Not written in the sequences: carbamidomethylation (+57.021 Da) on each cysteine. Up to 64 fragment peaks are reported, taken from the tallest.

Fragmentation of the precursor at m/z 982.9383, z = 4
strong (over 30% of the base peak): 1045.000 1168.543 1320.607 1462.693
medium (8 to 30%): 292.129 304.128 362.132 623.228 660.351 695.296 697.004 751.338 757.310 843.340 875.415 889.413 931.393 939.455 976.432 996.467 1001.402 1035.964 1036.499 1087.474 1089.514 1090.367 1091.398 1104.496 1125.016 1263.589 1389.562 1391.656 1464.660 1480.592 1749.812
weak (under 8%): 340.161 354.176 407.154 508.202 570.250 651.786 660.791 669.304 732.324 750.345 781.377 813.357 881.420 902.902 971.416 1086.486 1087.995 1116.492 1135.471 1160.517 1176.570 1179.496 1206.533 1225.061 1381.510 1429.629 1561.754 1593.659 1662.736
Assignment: DTYQDKPQQTDCISCPNGASTVAAGSSSLNDCGAKPK - high, 99%
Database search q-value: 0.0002; Neutral mass: 3927.724 Da; Residues whose order the peaks leave open: D1-Q4, P7-Q8, T10-D11, G18-A19, S20-T21, S28-L29, N30-D31, C32-K37
Ions assigned: 660.351 is y6+; 889.413 is y8+ +ND; 1089.514 is y10+ +SL; 1176.570 is y11+ +S; 1263.589 is y12+ +S; 1320.607 is y13+ +G; 1391.656 is y14+ +A; 1462.693 is y15+ +A; 1561.754 is y16+ +V; 781.377 is y16++; 1749.812 is y18+ +ST; 875.415 is y18++; 939.455 is y20++ +GA; 996.467 is y21++ +N; 1045.000 is y22++ +P; 697.004 is y22+++; 1125.016 is y23++ +C; 750.345 is y23+++; 1168.543 is y24++ +S; 1225.061 is y25++ +I; 508.202 is b4+; 623.228 is b5+ +D; 751.338 is b6+ +K; 976.432 is b8+ +PQ; 1104.496 is b9+ +Q; 660.791 is b11++ +TD; 1480.592 is b12+ +C; 1593.659 is b13+ +I; 1036.499 is y22-NH3++; 1116.492 is y23-NH3++; 362.132 is b3-H2O+; 1086.486 is b9-H2O+; 1087.474 is b9-NH3+; 651.786 is b11-H2O++; 1662.736 is b14-H2O+; 292.129 is int. YQ; 340.161 is int. PNGA; 354.176 is int. PQQ; 407.154 is int. YQD; 570.250 is int. PQQTD

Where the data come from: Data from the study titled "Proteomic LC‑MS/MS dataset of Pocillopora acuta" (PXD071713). organism=Pocillopora acuta. Conditions of this sample: material: whole larvae (pool of 10); time: planula larva. The protease used was trypsin. The instrument in this experiment was Q Exactive HF; ions were fragmented by HCD.